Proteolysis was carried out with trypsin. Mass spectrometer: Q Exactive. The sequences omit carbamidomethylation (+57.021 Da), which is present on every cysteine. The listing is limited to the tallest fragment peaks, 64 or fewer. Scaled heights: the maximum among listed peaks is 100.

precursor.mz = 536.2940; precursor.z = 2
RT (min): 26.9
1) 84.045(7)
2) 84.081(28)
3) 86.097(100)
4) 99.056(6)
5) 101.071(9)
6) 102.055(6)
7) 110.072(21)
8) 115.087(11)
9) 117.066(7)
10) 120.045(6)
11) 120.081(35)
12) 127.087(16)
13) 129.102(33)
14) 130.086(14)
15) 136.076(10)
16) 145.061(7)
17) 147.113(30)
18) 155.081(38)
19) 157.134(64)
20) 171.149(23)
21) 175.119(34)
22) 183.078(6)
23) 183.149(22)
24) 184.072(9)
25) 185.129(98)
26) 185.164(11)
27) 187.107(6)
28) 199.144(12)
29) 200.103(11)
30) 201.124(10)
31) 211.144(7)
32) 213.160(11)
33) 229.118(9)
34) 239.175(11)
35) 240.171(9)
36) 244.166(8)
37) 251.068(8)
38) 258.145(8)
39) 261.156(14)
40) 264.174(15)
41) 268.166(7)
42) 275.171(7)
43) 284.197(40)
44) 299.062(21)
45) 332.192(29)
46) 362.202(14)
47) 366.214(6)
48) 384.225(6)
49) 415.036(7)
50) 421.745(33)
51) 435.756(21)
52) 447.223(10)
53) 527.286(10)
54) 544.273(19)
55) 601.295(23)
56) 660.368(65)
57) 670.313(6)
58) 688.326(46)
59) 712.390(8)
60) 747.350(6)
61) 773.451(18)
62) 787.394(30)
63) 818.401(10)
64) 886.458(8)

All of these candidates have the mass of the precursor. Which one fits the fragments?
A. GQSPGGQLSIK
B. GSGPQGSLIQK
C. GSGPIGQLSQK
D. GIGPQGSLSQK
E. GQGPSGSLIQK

C fits best.

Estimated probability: 0.99
Annotation: immonium L/I 86.097; y6 660.368; y1-H2O 129.102; y1 147.113; immonium K-NH3 84.081; y8++ 435.756; y7 773.451; y3 362.202; y1-NH3 130.086; prec-H2O++ 527.286; immonium Q 101.071; b3-H2O 184.072; y2-NH3 258.145; a2 117.066; b2 145.061; internal GPI 268.166; immonium Q-NH3 84.045; y2 275.171